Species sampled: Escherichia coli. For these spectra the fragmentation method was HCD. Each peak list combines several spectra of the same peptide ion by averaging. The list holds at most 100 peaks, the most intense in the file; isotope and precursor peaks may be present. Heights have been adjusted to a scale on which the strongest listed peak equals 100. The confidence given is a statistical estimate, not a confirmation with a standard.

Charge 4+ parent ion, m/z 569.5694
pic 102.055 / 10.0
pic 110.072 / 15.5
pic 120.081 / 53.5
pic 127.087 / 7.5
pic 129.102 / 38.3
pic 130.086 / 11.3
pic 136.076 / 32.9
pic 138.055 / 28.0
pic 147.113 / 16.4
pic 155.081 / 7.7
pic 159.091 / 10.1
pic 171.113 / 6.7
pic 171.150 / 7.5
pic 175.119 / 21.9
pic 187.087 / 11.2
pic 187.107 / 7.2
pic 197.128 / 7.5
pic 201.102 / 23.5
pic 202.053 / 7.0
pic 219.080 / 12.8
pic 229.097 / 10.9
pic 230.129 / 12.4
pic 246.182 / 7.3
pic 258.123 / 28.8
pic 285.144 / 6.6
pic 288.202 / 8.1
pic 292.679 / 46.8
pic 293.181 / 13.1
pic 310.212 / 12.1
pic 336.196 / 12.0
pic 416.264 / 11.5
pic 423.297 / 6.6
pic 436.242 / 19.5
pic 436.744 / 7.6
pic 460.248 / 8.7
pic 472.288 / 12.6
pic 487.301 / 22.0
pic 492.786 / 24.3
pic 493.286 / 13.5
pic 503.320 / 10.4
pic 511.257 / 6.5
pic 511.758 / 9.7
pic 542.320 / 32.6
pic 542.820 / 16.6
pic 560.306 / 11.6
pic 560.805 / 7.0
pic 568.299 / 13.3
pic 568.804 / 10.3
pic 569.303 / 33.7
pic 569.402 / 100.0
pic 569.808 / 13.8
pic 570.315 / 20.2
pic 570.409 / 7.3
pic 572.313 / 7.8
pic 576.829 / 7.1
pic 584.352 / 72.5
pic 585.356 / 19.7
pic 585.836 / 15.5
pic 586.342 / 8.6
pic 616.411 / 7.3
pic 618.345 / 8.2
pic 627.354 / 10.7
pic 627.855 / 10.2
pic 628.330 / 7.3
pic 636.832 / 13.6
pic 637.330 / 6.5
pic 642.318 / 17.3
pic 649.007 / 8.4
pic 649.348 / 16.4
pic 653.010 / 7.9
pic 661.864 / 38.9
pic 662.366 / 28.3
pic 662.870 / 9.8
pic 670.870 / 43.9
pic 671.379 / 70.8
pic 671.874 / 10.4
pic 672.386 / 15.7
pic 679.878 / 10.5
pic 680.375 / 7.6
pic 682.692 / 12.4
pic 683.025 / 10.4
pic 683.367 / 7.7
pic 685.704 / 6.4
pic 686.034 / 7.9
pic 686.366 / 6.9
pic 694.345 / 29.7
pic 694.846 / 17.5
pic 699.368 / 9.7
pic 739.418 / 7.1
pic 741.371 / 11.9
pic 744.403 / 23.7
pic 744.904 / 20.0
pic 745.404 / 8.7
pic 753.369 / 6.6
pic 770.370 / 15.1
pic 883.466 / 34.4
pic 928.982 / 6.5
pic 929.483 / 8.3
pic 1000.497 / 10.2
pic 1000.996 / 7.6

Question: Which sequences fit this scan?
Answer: LRVYTTHLVSTSFVSPAIQR
Estimated confidence: very strong, 99%

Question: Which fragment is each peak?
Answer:
584.352	y5
671.379	y6
120.081	Imm-F
292.679	y5^2
670.870	b12-H2O^2
136.076	Imm-Y
542.320	b9^2
492.786	b8^2
744.403	b13-H2O^2
487.301	y4
175.119	y1
744.904	b13-H2O^2 isotope
585.356	y5 isotope
436.242	b7^2
542.820	b9^2 isotope
672.386	y6 isotope
110.072	Imm-H
585.836	b10^2
493.286	b8^2 isotope
293.181	y5^2 isotope
336.196	y6^2
416.264	y3
627.354	b11-H2O^2
679.878	b12^2
627.855	b11-H2O^2 isotope
745.404	b13-H2O^2 2nd isotope
586.342	b10^2 isotope
680.375	b12^2 isotope
436.744	b7^2 isotope
127.087	b2-NH3^2
187.107	int(VS)
576.829	b10-H2O^2

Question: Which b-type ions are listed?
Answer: b7, b8, b9, b10 and b12.

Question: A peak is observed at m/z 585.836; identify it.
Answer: m/z 585.836 is due to b10^2, that is, the first 10 residues (LRVYTTHLVS), charge 2+.

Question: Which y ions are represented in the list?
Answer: y1, y3, y4, y5 and y6.